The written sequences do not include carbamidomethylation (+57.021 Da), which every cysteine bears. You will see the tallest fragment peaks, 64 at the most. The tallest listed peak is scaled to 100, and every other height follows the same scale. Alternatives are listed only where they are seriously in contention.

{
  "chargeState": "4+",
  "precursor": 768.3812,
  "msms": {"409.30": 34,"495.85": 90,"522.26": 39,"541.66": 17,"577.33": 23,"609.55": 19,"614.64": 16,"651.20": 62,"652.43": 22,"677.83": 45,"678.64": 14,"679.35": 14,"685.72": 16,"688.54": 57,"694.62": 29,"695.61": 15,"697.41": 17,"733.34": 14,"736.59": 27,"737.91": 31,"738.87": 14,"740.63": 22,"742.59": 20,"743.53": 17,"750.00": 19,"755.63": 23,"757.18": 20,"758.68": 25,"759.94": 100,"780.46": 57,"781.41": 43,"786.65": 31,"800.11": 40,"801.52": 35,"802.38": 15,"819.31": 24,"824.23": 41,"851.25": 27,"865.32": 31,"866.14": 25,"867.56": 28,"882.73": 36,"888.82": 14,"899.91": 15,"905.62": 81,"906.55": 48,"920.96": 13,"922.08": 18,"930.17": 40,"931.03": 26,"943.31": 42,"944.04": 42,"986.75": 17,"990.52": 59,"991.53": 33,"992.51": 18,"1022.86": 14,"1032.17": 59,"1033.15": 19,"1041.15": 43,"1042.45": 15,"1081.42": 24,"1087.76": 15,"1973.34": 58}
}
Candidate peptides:
#1 ENLDELKQELEMDEHKVPIEELYAR | 0.99
Mods: none
Precursor mass error: -0.3 ppm
Neutral mass: 3069.496 Da
Annotated peaks: 409.30 -> y3, 522.26 -> y4, 577.33 -> y14+++, 609.55 -> y10++, 651.20 -> y5, 677.83 -> y11++, 694.62 -> b17+++, 697.41 -> b6-NH3, 742.59 -> y12++, 780.46 -> y6, 786.65 -> y19+++, 800.11 -> y13++, 824.23 -> y20+++, 865.32 -> y14++, 905.62 -> y22+++, 920.96 -> y15-H2O++, 930.17 -> y15++, 943.31 -> y23+++, 986.75 -> y16++, 990.52 -> y8, 1032.17 -> b17-H2O++, 1041.15 -> b17++, 1042.45 -> y17-NH3++ or y17-H2O++, 1081.42 -> b9-H2O

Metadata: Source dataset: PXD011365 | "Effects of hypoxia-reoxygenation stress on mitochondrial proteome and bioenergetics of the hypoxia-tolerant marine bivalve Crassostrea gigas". Derived from Magallana gigas. Experimental condition: material: gill mitochondria; extract: phosphoprotein-enriched mitochondrial proteins. The digesting enzyme was trypsin. Expect fragment mass errors of up to 0.5 m/z.